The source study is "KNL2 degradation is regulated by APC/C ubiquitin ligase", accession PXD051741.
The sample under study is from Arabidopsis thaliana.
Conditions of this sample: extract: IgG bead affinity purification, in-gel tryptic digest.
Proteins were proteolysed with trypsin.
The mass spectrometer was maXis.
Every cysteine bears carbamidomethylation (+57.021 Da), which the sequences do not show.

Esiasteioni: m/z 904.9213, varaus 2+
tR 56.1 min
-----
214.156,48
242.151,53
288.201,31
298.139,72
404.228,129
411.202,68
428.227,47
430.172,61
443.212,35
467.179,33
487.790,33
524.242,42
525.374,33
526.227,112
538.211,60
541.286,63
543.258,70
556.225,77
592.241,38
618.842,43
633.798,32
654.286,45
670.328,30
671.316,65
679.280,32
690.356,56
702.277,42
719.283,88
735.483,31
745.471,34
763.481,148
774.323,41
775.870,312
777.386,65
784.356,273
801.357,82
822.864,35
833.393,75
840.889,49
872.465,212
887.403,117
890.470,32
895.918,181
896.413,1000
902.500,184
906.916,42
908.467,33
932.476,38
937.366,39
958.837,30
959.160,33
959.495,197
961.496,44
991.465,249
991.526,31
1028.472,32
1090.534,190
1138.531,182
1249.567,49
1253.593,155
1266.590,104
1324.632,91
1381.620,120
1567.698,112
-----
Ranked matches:
- QLWDQFSAYEHWAK (near certain, 99%)
Mods: none | Formula: C86H113N21O23 | Precursor error: -2.1 ppm | Share of listed intensity explained: 56% | Cleavages seen: 10 of 13 | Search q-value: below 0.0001 | From protein: L-galactono-1,4-lactone dehydrogenase, mitochondrial (GLDH, Q9SU56) | Protein's organism: Arabidopsis thaliana | Precursor neutral mass: 1807.828 Da
Identified fragments: prec-17(2+) (896.413), y12(2+) (784.356), y8 (991.465), y9 (1138.531), prec-18(2+) (895.918), y3 (404.228), y11 (1381.620), b7-18 (887.403), b4-17 (526.227), y12 (1567.698), y10 (1266.590), b6-17 (801.357), y6 (833.393), b4 (543.258), b3-17 (411.202), b5 (671.316), y4 (541.286), internal WDQ (430.172), b2 (242.151), y13(2+) (840.889), y10-17 (1249.567), a2 (214.156), b3 (428.227), b5-17 (654.286), b13-18(2+) (822.864), y10(2+) (633.798), y5 (670.328)
Probable co-eluting peptide: EEPEAYMSPAMDAVLR, 2+, precursor 904.92. Ions: y2 (288.201), b5 (556.225), b6 (719.283), y8 (872.465), b8 (937.366), y9 (959.495), y10 (1090.534), y11 (1253.593), y12 (1324.632)